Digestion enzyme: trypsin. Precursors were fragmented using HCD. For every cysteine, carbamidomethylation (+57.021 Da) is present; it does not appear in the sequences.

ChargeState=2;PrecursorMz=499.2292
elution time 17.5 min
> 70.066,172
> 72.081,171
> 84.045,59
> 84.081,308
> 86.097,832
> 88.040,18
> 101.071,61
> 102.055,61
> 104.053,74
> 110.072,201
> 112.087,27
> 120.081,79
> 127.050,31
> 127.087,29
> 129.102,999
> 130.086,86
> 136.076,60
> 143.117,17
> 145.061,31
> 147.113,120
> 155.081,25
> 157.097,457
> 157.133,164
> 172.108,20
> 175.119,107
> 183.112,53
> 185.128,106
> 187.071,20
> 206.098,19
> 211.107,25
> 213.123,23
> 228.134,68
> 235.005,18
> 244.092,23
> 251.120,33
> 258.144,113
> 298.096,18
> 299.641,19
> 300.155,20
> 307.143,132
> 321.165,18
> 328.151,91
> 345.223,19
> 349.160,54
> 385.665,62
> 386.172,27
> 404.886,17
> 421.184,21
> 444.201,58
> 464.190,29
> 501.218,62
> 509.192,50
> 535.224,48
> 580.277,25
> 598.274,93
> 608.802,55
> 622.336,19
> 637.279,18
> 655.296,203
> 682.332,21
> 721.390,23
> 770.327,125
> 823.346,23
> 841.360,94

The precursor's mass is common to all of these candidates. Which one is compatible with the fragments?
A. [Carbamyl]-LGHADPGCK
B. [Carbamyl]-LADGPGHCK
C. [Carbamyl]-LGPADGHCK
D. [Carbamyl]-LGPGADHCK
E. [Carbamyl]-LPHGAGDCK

The answer is B. A count of matched b and y ions gives 5 for A, 14 for B, 8 for C, 6 for D and 5 for E.

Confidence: 0.99
Annotated peaks: 70.07 P immonium | 84.08 K-NH3 immonium | 86.10 L/I immonium | 88.04 D immonium | 110.07 H immonium | 127.09 internal-GP-CO | 129.10 a1 | 130.09 y1-NH3 | 147.11 y1 | 155.08 internal-GP | 157.10 b1 | 187.07 internal-AD | 228.13 b2 | 244.09 internal-ADG | 298.10 internal-HC | 299.64 y5++ | 307.14 y2 | 328.15 y6++ | 349.16 internal-GPGH | 385.67 y7++ | 421.18 y8++ | 444.20 y3 | 501.22 y4 | 598.27 y5 | 655.30 y6 | 770.33 y7 | 823.35 y8-H2O | 841.36 y8